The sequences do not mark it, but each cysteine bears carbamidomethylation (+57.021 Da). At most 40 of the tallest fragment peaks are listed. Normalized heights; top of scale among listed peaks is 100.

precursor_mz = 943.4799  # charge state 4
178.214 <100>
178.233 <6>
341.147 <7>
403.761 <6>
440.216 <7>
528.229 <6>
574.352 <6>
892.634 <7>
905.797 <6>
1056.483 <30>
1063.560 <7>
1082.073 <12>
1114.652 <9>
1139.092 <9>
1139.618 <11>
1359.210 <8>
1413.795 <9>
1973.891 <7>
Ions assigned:
574.352	y5
1114.652	y9
1413.795	y12 +DAL
1082.073	y19++
905.797	y24+++
1056.483	b10
Peptide: KEPVGDDESVPENVLSFDDLTADALANLK(+114.04)VSQIK
Confidence in the match: possible
Close rivals: none

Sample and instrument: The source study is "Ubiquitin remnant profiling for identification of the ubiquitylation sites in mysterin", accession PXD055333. The sample was prepared from Homo sapiens. Recorded for this sample: strain: HEK293T; material: cells; genotype: mysterin ATPase mutant (K2426A/K2775A) overexpression; extract: K-ε-GG ubiquitin remnant peptide enrichment. The proteins underwent trypsin digestion. Fragmentation: HCD; instrument: Orbitrap Fusion Lumos.